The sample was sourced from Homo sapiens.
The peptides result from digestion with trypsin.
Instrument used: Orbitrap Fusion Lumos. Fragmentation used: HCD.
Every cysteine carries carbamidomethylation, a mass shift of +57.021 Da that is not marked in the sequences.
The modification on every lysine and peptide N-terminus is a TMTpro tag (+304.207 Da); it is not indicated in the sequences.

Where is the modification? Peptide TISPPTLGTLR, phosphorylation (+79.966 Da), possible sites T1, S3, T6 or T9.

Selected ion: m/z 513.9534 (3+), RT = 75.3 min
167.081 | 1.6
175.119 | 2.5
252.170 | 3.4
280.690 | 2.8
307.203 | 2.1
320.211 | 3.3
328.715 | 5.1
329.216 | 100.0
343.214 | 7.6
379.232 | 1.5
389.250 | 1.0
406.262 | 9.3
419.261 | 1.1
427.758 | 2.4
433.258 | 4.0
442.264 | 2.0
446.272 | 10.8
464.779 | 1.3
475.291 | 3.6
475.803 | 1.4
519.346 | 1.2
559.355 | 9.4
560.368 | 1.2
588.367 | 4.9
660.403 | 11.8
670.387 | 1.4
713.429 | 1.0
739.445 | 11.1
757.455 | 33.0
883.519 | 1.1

The signal assigned to b1 at 406.262 and b2 at 519.346 is compatible with S3 and not with T1. y8 2+ at 427.758, y6 at 660.403 and y7 at 757.455 can be matched with the modification on S3, but not with it on T6. The ion evidence from y4 at 446.272, y6 at 660.403 and y7 at 757.455 matches a modified S3 and not a modification on T9. S3 carries the modification: TIS[+79.9663]PPTLGTLR.

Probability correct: 99%
Marked peaks: y1 (175.12), y7 2+ (379.23), y3 (389.25), b1 (406.26), y8 2+ (427.76), y4 (446.27), b2 (519.35), y5 (559.36), b3-H3PO4 (588.37), y6 (660.40), y7-H2O (739.45), y7 (757.46), b6-H3PO4 (883.52)